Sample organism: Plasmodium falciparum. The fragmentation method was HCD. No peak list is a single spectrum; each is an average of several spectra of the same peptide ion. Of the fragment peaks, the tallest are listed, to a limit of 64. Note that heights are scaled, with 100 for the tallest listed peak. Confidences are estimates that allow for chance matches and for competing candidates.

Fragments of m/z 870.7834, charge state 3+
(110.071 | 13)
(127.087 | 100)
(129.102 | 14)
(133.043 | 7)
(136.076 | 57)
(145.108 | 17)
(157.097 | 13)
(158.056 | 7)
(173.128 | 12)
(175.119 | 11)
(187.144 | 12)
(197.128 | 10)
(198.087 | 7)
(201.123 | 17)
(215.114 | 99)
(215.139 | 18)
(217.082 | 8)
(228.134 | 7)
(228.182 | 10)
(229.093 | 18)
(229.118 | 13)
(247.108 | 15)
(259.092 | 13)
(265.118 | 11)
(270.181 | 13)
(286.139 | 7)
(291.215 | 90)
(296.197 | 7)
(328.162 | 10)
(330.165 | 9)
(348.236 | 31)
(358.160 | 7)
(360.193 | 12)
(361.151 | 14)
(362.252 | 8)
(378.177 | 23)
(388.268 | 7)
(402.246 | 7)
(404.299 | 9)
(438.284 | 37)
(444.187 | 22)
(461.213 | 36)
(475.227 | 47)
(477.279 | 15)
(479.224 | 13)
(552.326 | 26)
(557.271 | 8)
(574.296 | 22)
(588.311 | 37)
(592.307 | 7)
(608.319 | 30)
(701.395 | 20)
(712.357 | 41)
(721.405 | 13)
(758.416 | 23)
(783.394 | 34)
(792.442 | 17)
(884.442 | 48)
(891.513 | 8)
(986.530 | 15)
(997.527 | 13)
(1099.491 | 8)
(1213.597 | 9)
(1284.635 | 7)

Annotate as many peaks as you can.
291.215: y1 +K[iTRAQ4plex]; 348.236: y2 +G; 477.279: y3 +E; 608.319: y4 +M; 721.405: y5 +I; 792.442: y6 +A; 891.513: y7 +V; 475.227: b4; 588.311: b5 +I; 701.395: b6 +I; 758.416: b7 +G; 986.530: b9 +ID; 286.139: internal GDI; 133.043: C(cam) immonium; 145.108: intact tag

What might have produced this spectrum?
[iTRAQ4plex]-ASGDIIGIDLGTTNSC[Carbamidomethyl]VAIMEGK[iTRAQ4plex]
Probability: 99%